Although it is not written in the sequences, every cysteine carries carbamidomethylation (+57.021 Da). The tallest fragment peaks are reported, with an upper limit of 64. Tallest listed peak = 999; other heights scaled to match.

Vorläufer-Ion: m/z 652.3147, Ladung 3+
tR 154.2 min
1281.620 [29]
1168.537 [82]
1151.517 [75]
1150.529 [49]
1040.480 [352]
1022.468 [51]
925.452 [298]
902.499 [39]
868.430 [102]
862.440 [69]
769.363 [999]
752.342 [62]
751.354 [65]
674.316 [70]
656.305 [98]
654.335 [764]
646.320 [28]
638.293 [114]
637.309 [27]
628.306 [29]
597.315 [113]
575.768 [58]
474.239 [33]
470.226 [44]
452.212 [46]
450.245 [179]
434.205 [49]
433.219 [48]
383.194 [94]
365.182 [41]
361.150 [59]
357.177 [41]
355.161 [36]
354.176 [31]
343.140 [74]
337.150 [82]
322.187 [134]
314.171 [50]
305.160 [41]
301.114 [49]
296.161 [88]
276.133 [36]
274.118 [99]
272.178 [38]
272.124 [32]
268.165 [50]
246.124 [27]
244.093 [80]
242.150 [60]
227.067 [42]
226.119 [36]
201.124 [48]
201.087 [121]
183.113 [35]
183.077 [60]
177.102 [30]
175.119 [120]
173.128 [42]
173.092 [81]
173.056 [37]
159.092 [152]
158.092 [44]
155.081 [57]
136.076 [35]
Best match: EALSSWLQDGVDGFQFR (confidence 99%)
Calculated mass: 1953.9221 Da
Matched intensity: 86%
Source protein: Amino acid transporter heavy chain SLC3A2 (Slc3a2, P10852)
Order not fixed by the main ion series: E1-A2, S4-W6
Identified fragments: 175.119 (y1), 322.187 (y2), 450.245 (y3), 597.315 (y4), 654.335 (y5), 769.363 (y6), 868.430 (y7), 925.452 (y8), 1040.480 (y9), 1168.537 (y10), 1281.620 (y11), 201.087 (b2), 314.171 (b3), 674.316 (b6), 158.092 (y1-NH3), 305.160 (y2-NH3), 433.219 (y3-NH3), 637.309 (y5-NH3), 751.354 (y6-H2O), 752.342 (y6-NH3), 1022.468 (y9-H2O), 1150.529 (y10-H2O), 1151.517 (y10-NH3), 575.768 (y10-H2O^2+), 183.077 (b2-H2O), 296.161 (b3-H2O), 383.194 (b4-H2O), 470.226 (b5-H2O), 656.305 (b6-H2O), 173.092 (a2), 646.320 (a6), 173.056 (int. DG), 173.128 (int. LS-CO), 183.113 (int. LS-H2O), 201.124 (int. LS), 242.150 (int. LQ), 244.093 (int. QD), 246.124 (int. SW-CO), 272.124 (int. DGV), 274.118 (int. SW), 276.133 (int. FQ), 301.114 (int. QDG), 343.140 (int. SSW-H2O), 357.177 (int. LQD), 361.150 (int. SSW), 159.092 (immonium W)

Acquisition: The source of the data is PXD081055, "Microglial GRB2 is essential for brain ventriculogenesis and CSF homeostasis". The analysed material came from Mus musculus. Recorded for this sample: material: whole brain; genotype: microglia-specific Grb2 knockout (Cx3cr1-Cre Grb2 fl/fl); health: hydrocephalus. Proteolytic enzyme: trypsin. Instrument and fragmentation method: Q Exactive Plus, HCD.